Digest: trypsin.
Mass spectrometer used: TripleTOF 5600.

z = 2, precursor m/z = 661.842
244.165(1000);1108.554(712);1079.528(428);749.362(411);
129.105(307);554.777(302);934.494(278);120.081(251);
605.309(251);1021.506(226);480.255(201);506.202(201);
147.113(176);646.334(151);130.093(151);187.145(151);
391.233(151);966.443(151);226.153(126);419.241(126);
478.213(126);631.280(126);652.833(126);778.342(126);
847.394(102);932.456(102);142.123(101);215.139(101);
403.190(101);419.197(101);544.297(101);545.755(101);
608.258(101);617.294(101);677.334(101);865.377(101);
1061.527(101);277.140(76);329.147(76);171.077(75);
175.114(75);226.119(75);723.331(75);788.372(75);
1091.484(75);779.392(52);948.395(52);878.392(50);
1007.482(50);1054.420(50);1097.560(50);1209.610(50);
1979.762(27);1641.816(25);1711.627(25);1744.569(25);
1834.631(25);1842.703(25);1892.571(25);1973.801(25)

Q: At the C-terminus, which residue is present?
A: Lysine, symbol K.

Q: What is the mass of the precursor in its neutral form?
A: Subtract 1.00728 from the m/z and multiply the result by 2: 1321.669 Da.

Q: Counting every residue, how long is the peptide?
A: Peptide length = 13 residues.

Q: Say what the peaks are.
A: F immonium 120.081; y1 147.113; a2 187.145; b2 215.139; y2 244.165; y3 391.233; y11^2 554.777; y12^2 605.309; precursor-H2O^2 652.833; b7 677.334; y7 749.362; b10 932.456; y9 934.494; y10 1021.506; b11-H2O 1061.527; b11 1079.528; y11 1108.554; y12 1209.610

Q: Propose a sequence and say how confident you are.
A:
* LTSSGKCPTGFPK (very strong)

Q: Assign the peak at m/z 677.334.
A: The identity of the m/z 677.334 peak is b7: the first 7 residues (LTSSGKC), charge 1+.